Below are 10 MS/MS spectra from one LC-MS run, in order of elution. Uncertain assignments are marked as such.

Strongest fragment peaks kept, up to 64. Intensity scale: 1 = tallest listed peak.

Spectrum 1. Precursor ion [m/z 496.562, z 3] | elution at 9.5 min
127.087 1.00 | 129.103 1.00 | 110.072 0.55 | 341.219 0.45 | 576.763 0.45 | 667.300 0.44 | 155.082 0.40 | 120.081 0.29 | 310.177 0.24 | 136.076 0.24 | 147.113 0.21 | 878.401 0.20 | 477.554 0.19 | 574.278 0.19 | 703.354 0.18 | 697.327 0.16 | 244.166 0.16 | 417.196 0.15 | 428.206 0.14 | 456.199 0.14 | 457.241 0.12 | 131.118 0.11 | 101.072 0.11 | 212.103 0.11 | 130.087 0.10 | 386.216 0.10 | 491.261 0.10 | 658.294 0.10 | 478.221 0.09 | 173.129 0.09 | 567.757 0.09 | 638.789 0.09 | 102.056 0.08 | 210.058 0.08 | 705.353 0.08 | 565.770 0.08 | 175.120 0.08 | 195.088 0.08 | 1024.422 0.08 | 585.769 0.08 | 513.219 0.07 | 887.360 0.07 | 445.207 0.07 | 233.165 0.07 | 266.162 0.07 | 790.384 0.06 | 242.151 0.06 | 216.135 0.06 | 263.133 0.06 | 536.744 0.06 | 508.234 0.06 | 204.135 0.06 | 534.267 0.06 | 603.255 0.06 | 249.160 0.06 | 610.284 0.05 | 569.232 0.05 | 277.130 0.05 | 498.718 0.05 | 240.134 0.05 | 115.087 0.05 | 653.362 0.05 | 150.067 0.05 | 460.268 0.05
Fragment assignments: {"102.056": "imm E", "110.072": "imm H", "120.081": "imm F", "127.087": "a2", "136.076": "imm Y", "155.082": "b2", "212.103": "b3", "310.177": "y2", "477.554": "y14 3+", "508.234": "y9 2+", "534.267": "y4", "536.744": "y10 2+", "638.789": "y12 2+", "658.294": "y13-H2O 2+", "667.300": "b8", "878.401": "y8"}
Sequence: GPGGFGHGGTESHKY
Probability correct: 99%
Runners-up: none in contention
Formula: C65H90N20O21 | Backbone bonds with an ion: 9 of 14 | Peptide ends: one end was not made by the enzyme

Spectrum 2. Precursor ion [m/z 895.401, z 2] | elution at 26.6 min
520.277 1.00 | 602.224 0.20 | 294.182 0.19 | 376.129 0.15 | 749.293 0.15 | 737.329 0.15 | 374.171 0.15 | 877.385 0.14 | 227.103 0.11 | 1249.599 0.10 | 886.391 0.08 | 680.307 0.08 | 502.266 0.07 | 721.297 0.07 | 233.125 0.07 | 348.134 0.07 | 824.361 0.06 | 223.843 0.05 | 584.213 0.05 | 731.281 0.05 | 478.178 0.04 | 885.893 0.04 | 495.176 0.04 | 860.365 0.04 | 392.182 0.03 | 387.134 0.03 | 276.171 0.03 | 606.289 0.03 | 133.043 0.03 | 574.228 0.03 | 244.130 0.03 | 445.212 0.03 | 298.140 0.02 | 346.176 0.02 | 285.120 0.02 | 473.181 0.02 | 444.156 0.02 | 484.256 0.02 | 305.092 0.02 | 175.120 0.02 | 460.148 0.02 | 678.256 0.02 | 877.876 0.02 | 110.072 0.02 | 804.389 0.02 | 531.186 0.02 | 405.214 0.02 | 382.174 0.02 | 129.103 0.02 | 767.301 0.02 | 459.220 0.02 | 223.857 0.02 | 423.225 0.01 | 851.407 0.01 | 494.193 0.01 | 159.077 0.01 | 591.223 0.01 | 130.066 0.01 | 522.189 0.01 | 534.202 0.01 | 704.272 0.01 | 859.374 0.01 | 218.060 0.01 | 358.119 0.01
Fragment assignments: {"110.072": "imm H", "133.043": "imm C(cam)", "175.120": "y1", "522.189": "b4-H2O", "885.893": "precursor-H2O 2+", "886.391": "precursor-NH3 2+", "1249.599": "y11"}
Sequence: QC(cam)NHPGGLQYC(cam)LGER isolated at M+1
Probability correct: 40%
Runners-up: none in contention

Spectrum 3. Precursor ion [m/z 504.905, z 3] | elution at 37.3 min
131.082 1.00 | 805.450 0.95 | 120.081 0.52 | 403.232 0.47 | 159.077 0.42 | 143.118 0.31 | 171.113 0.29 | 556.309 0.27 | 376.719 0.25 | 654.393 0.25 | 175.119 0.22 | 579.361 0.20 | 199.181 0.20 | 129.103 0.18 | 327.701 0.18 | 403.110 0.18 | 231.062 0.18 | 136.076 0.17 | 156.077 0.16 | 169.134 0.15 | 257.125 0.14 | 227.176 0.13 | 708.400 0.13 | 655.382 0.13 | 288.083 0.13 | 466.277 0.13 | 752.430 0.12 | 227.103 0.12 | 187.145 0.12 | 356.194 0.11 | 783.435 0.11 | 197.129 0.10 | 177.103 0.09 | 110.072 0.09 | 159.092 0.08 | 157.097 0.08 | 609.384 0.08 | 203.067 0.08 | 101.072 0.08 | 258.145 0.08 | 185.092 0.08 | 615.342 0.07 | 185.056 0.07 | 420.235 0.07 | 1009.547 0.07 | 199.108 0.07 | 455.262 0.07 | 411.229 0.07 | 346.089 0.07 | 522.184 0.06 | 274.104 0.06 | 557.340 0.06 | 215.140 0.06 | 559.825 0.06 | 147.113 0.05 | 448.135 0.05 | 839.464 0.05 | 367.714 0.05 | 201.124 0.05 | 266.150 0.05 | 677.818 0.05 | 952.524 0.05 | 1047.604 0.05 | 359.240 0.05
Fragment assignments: {"120.081": "imm F", "131.082": "a2", "136.076": "imm Y", "159.077": "b2", "175.119": "y1", "203.067": "int. DD-CO", "231.062": "int. DD", "274.104": "b3", "288.083": "int. DDG", "346.089": "int. DDD", "403.110": "int. DDDG", "403.232": "y6 2+", "466.277": "y3", "677.818": "y11 2+", "708.400": "y5", "805.450": "y6", "952.524": "y7", "1009.547": "y8"}
Sequence: SADDDGFPE(me)VYKR
Probability correct: 35%
Runners-up: SADDDGFPEVYK(me)R 10%

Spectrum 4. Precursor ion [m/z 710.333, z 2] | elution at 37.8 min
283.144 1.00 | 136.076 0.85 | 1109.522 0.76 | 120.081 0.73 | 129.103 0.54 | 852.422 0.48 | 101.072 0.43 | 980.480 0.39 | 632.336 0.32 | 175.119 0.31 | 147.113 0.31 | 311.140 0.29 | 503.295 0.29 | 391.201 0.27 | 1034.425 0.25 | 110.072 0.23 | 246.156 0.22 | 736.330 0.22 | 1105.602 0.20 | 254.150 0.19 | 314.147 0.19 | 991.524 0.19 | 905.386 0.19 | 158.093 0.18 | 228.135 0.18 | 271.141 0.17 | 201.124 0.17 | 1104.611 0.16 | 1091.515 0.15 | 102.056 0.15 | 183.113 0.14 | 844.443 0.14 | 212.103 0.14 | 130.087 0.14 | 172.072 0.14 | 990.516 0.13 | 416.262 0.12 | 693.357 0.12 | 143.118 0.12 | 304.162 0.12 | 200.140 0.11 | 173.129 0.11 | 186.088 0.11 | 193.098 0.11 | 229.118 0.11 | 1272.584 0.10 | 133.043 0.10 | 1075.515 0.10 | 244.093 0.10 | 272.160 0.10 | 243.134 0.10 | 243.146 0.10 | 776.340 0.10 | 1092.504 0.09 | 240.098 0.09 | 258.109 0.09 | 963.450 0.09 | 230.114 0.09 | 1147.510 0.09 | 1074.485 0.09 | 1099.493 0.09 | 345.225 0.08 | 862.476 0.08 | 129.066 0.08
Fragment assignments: {"101.072": "imm Q", "102.056": "imm E", "120.081": "imm F", "136.076": "imm Y", "158.093": "y1-NH3", "175.119": "y1", "230.114": "int. EQ-CO", "240.098": "int. EQ-H2O", "243.146": "y5-H2O 2+", "246.156": "y2", "258.109": "int. EQ", "283.144": "a2", "311.140": "b2", "345.225": "y3", "416.262": "y4", "503.295": "y5", "852.422": "y7", "963.450": "y8-NH3", "980.480": "y8", "1091.515": "y9-H2O", "1092.504": "y9-NH3", "1109.522": "y9", "1272.584": "y10"}
Sequence: FYEQYE(cam)SAVAR
Probability correct: 30%
Runners-up: none in contention

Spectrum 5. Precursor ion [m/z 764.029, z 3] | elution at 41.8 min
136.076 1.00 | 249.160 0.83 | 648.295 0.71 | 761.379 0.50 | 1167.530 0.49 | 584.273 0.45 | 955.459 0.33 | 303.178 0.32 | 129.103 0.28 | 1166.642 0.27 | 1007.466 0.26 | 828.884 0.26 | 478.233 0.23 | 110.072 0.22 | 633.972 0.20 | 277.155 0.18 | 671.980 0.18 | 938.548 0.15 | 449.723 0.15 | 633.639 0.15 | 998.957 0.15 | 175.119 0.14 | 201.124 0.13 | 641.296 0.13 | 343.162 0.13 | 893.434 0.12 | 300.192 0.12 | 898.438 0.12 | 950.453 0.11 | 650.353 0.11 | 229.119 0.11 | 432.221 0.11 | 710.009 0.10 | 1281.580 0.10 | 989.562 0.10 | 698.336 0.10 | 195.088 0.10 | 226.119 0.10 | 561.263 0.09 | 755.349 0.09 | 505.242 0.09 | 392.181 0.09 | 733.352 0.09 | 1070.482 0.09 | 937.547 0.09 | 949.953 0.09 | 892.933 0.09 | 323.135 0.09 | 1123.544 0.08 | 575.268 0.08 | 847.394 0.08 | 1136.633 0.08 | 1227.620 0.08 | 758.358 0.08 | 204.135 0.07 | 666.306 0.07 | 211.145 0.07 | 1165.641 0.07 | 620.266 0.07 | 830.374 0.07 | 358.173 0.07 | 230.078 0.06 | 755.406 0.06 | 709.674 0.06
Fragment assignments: {"110.072": "imm H", "136.076": "imm Y", "175.119": "y1", "195.088": "int. GH", "201.124": "int. LS", "229.119": "int. LN(deam)", "230.078": "int. N(deam)N", "249.160": "a2", "277.155": "b2", "303.178": "y2", "343.162": "int. LN(deam)N", "358.173": "int. N(deam)NK", "392.181": "b3", "432.221": "y3", "449.723": "y7 2+", "478.233": "y8 2+", "505.242": "int. N(deam)NKF", "561.263": "y4", "575.268": "y10-H2O 2+", "584.273": "y10 2+", "633.639": "y16 3+", "633.972": "y16 3+ isotope", "641.296": "y11 2+", "648.295": "y5", "671.980": "y17 3+", "709.674": "y18 3+", "710.009": "y18 3+ isotope", "755.349": "y13 2+", "758.358": "precursor-NH3 3+", "761.379": "y6", "828.884": "y14 2+", "892.933": "y15 2+", "893.434": "y15 2+ isotope", "898.438": "y7", "949.953": "y16 2+", "950.453": "y16 2+ isotope", "955.459": "y8", "998.957": "y17-NH3 2+", "1007.466": "y17 2+", "1070.482": "y9", "1123.544": "b9", "1167.530": "y10", "1281.580": "y11"}
Sequence: YLN(deam)NKFDLNPDGHLSEEQR
Probability correct: 90%
Runners-up: none in contention
Formula: C99H148N28O35 | Backbone bonds with an ion: 17 of 18

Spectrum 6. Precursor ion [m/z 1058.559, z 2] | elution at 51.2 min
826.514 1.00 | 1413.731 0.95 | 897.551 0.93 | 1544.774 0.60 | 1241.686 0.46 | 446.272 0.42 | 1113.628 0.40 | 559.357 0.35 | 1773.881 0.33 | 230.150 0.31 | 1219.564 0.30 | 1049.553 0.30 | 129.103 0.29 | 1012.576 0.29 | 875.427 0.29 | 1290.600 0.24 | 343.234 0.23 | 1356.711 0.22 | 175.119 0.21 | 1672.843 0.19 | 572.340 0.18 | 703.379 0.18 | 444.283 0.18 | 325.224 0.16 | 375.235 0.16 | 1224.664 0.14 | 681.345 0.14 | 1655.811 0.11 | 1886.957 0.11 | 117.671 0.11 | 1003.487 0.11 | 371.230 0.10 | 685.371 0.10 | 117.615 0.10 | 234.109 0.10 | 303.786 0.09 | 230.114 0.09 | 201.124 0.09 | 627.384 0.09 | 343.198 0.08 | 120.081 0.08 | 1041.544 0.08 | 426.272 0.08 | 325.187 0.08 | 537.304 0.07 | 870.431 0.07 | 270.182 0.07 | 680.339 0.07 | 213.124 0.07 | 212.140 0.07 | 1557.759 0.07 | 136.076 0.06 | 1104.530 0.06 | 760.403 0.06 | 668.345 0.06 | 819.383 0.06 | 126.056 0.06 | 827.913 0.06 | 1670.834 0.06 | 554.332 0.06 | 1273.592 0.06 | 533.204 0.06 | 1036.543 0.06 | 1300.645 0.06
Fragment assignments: no ion series assigned
Sequence: none found

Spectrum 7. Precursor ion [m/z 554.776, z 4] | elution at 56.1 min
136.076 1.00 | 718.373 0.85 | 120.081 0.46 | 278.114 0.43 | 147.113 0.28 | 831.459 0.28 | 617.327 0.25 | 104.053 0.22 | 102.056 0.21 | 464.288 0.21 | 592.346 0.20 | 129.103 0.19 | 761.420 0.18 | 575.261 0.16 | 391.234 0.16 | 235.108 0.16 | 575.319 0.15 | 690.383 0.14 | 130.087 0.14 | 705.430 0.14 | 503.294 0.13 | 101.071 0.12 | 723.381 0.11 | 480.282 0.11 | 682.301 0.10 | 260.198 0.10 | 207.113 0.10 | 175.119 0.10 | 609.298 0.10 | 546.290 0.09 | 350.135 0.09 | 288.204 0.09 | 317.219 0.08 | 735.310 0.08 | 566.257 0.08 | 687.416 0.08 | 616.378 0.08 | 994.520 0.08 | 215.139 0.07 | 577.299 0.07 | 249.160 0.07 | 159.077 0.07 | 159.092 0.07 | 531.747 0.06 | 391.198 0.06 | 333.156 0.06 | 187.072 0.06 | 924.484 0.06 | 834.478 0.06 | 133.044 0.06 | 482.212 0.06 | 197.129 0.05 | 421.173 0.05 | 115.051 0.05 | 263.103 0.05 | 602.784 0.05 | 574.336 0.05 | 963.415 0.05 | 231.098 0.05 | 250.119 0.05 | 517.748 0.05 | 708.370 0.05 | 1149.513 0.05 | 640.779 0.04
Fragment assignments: {"101.071": "imm Q", "102.056": "imm E", "104.053": "imm M", "120.081": "imm F", "129.103": "y1-H2O", "130.087": "y1-NH3", "147.113": "y1", "235.108": "a2", "260.198": "y2", "263.103": "b2", "333.156": "int. QGF", "391.198": "b3", "464.288": "y4", "482.212": "b8 2+", "531.747": "b9 2+", "566.257": "b10-H2O 2+", "575.261": "b10 2+", "575.319": "y5-NH3", "577.299": "y10 2+", "592.346": "y5", "640.779": "b11 2+", "682.301": "b12-H2O 2+", "705.430": "y6", "834.478": "y7", "963.415": "b8", "1149.513": "b10"}
Sequence: FDKDRDGEVSMTEIQGFLK isolated at M+1
Probability correct: 99%
Runners-up: none in contention
Formula: C96H151N25O33S | Backbone bonds with an ion: 12 of 18

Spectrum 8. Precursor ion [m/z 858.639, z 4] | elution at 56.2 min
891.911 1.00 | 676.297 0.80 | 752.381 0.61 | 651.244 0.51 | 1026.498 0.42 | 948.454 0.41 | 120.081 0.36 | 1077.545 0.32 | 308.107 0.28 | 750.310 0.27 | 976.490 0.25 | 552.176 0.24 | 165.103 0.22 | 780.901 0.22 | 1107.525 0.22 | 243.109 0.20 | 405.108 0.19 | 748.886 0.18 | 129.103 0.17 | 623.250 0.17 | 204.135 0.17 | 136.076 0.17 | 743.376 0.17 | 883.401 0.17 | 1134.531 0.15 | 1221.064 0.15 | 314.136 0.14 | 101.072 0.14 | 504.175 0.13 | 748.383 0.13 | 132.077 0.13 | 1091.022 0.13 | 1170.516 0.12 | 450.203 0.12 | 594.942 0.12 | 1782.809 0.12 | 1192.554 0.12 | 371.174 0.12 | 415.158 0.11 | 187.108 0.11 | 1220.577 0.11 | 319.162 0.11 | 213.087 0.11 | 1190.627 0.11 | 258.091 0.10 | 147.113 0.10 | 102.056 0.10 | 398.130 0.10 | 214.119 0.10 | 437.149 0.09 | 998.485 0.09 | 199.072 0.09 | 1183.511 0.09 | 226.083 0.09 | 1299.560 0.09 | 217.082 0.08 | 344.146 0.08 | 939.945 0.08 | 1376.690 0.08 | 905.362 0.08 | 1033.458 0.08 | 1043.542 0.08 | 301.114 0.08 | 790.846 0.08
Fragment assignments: no ion series assigned
Sequence: not identified

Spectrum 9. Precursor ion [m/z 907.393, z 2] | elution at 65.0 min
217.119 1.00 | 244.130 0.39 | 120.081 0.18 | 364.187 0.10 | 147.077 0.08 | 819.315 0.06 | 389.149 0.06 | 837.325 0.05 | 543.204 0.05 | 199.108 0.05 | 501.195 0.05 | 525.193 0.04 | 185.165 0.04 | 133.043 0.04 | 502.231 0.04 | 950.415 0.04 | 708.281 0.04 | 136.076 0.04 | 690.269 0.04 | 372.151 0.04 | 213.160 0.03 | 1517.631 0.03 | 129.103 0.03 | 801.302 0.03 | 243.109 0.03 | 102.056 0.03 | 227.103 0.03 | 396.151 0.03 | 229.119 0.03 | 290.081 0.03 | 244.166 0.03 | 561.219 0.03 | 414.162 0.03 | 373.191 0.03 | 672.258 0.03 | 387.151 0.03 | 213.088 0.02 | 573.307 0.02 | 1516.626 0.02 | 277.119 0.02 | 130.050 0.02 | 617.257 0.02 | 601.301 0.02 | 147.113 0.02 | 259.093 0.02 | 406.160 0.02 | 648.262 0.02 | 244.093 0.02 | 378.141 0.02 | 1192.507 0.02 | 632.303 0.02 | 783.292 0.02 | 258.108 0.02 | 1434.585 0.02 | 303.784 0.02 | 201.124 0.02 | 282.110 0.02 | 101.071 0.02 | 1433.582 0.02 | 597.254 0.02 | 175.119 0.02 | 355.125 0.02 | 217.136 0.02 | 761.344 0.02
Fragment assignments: {"101.071": "imm Q", "102.056": "a1", "120.081": "imm F", "199.108": "y2-H2O", "217.119": "y2", "243.109": "int. NQ", "244.093": "b3", "258.108": "int. QE", "259.093": "int. EE", "277.119": "int. EF", "364.187": "y3", "372.151": "int. NQE", "387.151": "int. QEE", "406.160": "int. EFE", "414.162": "b5-H2O", "501.195": "int. NQEE", "543.204": "b6-H2O", "561.219": "b6", "690.269": "b7-H2O", "708.281": "b7", "819.315": "b8-H2O", "837.325": "b8", "950.415": "b9", "1192.507": "b11", "1433.582": "b13-NH3", "1434.585": "b13-NH3 isotope"}
Sequence: EGGSTEFEINQEEFPT
Probability correct: 99%
Runners-up: none in contention
Formula: C78H112N18O32 | Backbone bonds with an ion: 8 of 15 | Peptide ends: one end was not made by the enzyme

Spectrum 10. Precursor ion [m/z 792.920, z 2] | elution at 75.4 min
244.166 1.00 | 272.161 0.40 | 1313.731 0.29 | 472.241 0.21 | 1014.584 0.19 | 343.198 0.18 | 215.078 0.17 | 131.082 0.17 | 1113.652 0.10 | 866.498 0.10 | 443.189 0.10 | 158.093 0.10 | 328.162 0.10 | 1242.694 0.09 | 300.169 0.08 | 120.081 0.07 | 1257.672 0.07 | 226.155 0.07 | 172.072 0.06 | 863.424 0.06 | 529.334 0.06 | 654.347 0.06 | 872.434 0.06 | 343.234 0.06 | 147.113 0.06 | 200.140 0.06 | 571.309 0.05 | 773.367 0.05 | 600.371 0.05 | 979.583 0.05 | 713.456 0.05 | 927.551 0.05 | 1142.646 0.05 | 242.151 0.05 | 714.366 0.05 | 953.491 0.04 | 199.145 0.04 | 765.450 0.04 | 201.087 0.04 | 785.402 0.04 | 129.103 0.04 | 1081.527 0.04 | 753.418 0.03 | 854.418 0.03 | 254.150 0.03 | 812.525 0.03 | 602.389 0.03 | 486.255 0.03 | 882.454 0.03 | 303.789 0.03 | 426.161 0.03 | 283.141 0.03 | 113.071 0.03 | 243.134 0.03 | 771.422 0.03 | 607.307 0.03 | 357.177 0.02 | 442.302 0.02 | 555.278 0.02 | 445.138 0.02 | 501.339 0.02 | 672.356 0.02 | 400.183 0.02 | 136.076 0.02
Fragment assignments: {"129.103": "y1-H2O", "136.076": "imm Y", "147.113": "y1", "215.078": "b2", "300.169": "a3", "328.162": "b3", "426.161": "b4-NH3", "443.189": "b4", "501.339": "y4", "602.389": "y5", "765.450": "y6", "866.498": "y7", "979.583": "y8", "1142.646": "y9", "1257.672": "y10"}
Sequence: (carb)-GNIDYITYTQILK
Probability correct: 85%
Runners-up: none in contention
Formula: C72H113N17O23 | Backbone bonds with an ion: 9 of 12

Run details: The sample material stems from Actinia fragacea. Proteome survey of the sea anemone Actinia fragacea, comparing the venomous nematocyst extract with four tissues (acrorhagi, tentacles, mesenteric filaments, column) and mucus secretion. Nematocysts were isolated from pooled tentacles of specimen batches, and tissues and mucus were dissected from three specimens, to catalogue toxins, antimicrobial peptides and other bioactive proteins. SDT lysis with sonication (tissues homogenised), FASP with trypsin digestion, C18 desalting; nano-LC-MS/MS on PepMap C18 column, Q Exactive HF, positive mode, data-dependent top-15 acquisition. Sample conditions: extract: SDT buffer protein extract, trypsin digest. The proteins underwent trypsin digestion. Spectra from Q Exactive HF, fragmentation method HCD.